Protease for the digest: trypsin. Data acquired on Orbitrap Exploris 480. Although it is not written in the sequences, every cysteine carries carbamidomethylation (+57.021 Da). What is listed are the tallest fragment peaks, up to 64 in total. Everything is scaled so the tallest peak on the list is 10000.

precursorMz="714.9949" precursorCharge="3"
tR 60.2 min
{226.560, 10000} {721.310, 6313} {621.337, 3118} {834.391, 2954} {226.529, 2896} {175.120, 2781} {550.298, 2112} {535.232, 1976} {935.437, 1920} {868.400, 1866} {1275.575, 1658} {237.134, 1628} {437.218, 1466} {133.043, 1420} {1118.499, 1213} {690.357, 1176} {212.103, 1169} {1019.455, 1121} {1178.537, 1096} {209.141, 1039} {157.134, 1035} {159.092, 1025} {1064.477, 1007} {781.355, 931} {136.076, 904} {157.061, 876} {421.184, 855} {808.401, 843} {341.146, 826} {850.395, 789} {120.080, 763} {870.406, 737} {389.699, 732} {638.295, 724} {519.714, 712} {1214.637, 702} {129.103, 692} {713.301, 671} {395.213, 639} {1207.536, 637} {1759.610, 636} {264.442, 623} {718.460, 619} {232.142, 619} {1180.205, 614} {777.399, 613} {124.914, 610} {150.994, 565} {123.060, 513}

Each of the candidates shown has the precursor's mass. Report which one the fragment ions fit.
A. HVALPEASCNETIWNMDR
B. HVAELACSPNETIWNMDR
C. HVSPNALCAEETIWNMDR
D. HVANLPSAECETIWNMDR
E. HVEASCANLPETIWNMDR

Option B, HVAELACSPNETIWNMDR.

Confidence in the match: 99%
Peak annotations: 175.120: y1 +R; 421.184: y3 +MD; 535.232: y4 +N; 721.310: y5 +W; 834.391: y6 +I; 935.437: y7 +T; 1064.477: y8 +E; 1178.537: y9 +N; 1275.575: y10 +P; 638.295: y10 2+; 237.134: b2 +HV; 437.218: b4 +AE; 550.298: b5 +L; 621.337: b6 +A; 781.355: b7 +C; 868.400: b8 +S; 850.395: b8-H2O; 209.141: a2; 212.103: internal PN; 341.146: internal PNE; 133.043: imm C(cam); 159.092: imm W